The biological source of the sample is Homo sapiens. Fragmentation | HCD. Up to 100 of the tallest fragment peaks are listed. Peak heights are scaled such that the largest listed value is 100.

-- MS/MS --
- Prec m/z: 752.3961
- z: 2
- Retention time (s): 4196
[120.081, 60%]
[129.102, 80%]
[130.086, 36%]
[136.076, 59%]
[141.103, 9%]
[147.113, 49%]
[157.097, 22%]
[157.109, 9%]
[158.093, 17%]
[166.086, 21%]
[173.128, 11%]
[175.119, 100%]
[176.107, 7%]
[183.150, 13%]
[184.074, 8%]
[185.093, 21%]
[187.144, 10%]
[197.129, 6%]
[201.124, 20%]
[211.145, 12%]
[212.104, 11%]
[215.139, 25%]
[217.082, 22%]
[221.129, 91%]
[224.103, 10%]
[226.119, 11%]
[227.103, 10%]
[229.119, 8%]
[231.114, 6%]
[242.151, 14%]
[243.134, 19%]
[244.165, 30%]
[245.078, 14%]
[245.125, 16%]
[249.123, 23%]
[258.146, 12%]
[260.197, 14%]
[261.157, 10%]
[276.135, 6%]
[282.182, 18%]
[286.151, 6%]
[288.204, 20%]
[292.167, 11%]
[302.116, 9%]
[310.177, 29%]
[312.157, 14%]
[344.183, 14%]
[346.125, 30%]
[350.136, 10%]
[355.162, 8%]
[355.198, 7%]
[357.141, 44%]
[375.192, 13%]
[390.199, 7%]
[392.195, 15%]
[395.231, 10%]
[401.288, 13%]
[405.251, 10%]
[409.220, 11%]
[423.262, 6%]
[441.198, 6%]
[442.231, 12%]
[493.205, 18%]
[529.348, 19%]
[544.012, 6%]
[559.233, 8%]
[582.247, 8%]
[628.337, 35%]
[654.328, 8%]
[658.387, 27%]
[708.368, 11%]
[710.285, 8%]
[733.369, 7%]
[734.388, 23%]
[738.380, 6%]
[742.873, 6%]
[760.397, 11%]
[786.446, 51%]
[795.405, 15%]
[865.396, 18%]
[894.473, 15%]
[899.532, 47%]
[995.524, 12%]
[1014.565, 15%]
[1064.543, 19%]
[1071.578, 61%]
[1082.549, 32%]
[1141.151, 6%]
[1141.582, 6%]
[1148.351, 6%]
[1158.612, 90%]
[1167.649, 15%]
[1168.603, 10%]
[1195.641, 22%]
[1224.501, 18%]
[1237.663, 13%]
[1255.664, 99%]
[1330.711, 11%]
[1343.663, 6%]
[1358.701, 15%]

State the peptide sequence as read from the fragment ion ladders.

Precursor (2+) at m/z 752.3961: neutral mass 1502.778 Da.

y ions: C-terminus first, starting mass water plus a proton (19.018):
y1 175.119: +156.101 = R
y2 288.204: +113.085 = L/I
y3 401.288: +113.084 = L/I
y4 529.348: +128.060 = Q
y5 658.387: +129.039 = E
y6 786.446: +128.059 = Q
y7 899.532: +113.086 = L/I
y8 1014.565: +115.033 = D
y9 1071.578: +57.013 = G
y10 1158.612: +87.034 = S
y11 1255.664: +97.052 = P
Mass difference, last y ion to MH+: 248.12 = a gap (could be F + T, in either order)

Together the steps give [248.12 Da]PSGDLQEQLLR, with each open stretch written as its mass. Read L as L or I.

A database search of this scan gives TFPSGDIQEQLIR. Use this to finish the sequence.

248.12: TF, 248.116 by calculation
Its calculated mass is 1502.773 Da, and the precursor gives 1502.778.

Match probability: 99%
Marked peaks: y1 175.119 | y11 1255.664 | a2 221.129 | y10 1158.612 | y9 1071.578 | imm(F) 120.081 | y6 786.446 | y7 899.532 | internal-PSGD 357.141 | y11++ 628.337 | y5 658.387 | b2 249.123 | y2 288.204 | y4 529.348 | y1-NH3 158.093 | y8 1014.565 | y11-H2O 1237.663 | y3 401.288 | y1-H2O 157.109 | b2-H2O 231.114 | y10-NH3 1141.582